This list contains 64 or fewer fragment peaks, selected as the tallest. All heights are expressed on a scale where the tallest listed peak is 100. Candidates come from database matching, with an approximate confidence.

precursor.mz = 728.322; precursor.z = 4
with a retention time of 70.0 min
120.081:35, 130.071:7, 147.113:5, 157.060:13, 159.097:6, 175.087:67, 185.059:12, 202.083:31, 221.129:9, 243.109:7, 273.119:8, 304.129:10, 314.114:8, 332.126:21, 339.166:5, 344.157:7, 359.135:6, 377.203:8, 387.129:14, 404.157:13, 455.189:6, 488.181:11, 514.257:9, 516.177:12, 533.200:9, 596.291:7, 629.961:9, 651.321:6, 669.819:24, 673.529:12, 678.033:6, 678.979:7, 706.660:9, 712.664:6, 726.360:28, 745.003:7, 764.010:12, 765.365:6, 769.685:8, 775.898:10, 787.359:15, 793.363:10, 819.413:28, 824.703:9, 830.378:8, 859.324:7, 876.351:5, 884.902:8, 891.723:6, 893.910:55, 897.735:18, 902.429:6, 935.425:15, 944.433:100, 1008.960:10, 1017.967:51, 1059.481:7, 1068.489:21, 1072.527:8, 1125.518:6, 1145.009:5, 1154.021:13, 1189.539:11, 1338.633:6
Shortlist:
#1 SNW[+15.9949]EAGNTFTC[+45.9877]SVLHEGLHNHHTEK [0.90]
Theoretical neutral mass: 2909.2610 Da | Intensity explained: 73% | Precursor neutral mass: 2909.259 Da
Marked peaks: 147.113 -> y1, 377.203 -> y3, 514.257 -> y4, 651.321 -> y5, 765.365 -> y6, 902.429 -> y7, 1072.527 -> y9, 1338.633 -> y11, 669.819 -> y11(2+), 726.360 -> y12(2+), 775.898 -> y13(2+), 819.413 -> y14(2+), 893.910 -> y15(2+), 944.433 -> y16(2+), 629.961 -> y16(3+), 1017.967 -> y17(2+), 678.979 -> y17(3+), 1068.489 -> y18(2+), 712.664 -> y18(3+), 1125.518 -> y19(2+), 1154.021 -> y20(2+), 769.685 -> y20(3+), 1189.539 -> y21(2+), 793.363 -> y21(3+), 202.083 -> b2, 404.157 -> b3, 533.200 -> b4, 876.351 -> b8, 884.902 -> y15-H2O(2+), 935.425 -> y16-H2O(2+), 1008.960 -> y17-H2O(2+), 1059.481 -> y18-H2O(2+), 1145.009 -> y20-H2O(2+), 387.129 -> b3-NH3, 516.177 -> b4-NH3, 859.324 -> b8-NH3, 243.109 -> internal-AGN, 273.119 -> internal-GNT, 304.129 -> internal-W[+15.9949]E-CO, 314.114 -> internal-W[+15.9949]E-H2O, 332.126 -> internal-W[+15.9949]E, 344.157 -> internal-AGNT, 120.081 -> Imm-F

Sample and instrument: Protease used: trypsin. Instrument for these spectra: LTQ Orbitrap Elite.